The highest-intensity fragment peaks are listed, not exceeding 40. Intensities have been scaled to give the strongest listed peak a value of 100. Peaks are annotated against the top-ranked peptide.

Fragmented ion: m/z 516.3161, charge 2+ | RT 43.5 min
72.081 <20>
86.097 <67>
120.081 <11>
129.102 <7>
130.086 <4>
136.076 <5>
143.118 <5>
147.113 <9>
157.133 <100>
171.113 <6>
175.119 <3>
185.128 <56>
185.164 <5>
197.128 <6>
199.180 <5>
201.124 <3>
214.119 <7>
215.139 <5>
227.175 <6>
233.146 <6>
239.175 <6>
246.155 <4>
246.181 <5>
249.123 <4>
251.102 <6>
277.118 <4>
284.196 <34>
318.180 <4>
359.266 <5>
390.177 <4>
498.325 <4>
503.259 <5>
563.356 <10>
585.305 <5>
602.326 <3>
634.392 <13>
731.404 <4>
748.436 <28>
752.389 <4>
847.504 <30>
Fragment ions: 147.113 y1 +K | 246.181 y2 +V | 359.266 y3 +L | 563.356 y5 +GF | 634.392 y6 +A | 748.436 y7 +N | 847.504 y8 +V | 185.128 b2 +AI | 284.196 b3 +V | 129.102 y1-H2O | 130.086 y1-NH3 | 731.404 y7-NH3 | 157.133 a2 | 214.119 internal VN | 318.180 internal GFL | 390.177 internal NAGF | 72.081 Imm-V | 86.097 Imm-L/I | 120.081 Imm-F
Leading candidate: AIVNAGFLVK
Probability: 99%
Mods: none; Calculated mass: 1030.6175 Da; Mass error: +0.1 ppm; Matched intensity: 81%; Precursor neutral mass: 1030.618 Da; Order not shown by the fragments: A1-I2, G6-F7

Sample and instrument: Biological source: Psylliodes chrysocephalus. Recorded for this sample: material: whole body, adult females (pool of 4). Enzyme: trypsin. Tandem mass spectra were obtained on Q Exactive by means of HCD fragmentation.